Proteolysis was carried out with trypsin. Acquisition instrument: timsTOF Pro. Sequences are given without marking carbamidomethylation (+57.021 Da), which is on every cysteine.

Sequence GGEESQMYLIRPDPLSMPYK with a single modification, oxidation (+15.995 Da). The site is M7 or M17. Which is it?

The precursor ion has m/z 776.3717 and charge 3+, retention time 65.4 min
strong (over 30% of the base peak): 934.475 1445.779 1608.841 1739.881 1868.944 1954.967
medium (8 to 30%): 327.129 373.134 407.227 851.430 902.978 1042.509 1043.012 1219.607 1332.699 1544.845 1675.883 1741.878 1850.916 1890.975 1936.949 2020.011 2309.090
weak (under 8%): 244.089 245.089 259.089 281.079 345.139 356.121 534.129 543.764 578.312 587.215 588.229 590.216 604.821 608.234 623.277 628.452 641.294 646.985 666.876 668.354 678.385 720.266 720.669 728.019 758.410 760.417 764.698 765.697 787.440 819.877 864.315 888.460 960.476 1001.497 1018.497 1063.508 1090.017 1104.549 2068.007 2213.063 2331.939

The modification is on M17: GGEESQMYLIRPDPLSM(+15.99)PYK. M17 accounts for y11 at 1332.699, y12 at 1445.779 and y13 at 1608.841, which M7 cannot do.

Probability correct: 99%
Peaks accounted for:
1954.967,y16
1608.841,y13
1739.881,y14
1445.779,y12
934.475,y15(2+)
1043.012,y17(2+) isotope
1332.699,y11
851.430,y7
1219.607,y10
1675.883,y14-64
1544.845,y13-64
1890.975,y16-64
1936.949,y16-18
1042.509,y17(2+)
1850.916,y15-17
407.227,y3
2020.011,y17-64
373.134,b4
244.089,b3
345.139,a4
259.089,int EE
864.315,b8-18
1063.508,y9
2213.063,y18
641.294,y5
588.229,b6